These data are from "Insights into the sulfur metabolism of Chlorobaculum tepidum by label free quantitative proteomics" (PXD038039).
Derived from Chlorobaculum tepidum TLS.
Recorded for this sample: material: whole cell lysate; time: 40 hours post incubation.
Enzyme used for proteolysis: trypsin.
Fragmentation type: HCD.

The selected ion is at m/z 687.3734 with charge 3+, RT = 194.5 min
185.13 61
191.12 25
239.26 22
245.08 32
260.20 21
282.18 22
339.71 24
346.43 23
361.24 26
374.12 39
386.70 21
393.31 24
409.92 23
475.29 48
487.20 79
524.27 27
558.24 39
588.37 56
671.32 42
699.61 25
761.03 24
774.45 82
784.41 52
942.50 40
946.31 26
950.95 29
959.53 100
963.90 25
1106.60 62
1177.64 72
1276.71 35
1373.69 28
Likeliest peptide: AIIDEELVAFGQWLNTLK
Assignment confidence: 99%
Also possible: none found
PTMs: none
Molecular formula: C96H150N22O28
Monoisotopic mass: 2059.0990 Da
Error: -0.3 ppm
Bonds covered: 11 of 17
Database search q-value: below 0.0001
Protein's organism: Chlorobaculum tepidum
Residues the ladder does not order: A1-I2, I3-E6, G11-Q12, L17-K18
Explained peaks: 959.53 = y8, 774.45 = y6, 487.20 = internal-IDEE, 1177.64 = y10, 1106.60 = y9, 185.13 = b2, 588.37 = y5, 784.41 = b7, 475.29 = y4, 671.32 = b6, 942.50 = y8-NH3, 374.12 = internal-DEE, 1276.71 = y11, 245.08 = internal-DE, 524.27 = b5-H2O, 361.24 = y3, 260.20 = y2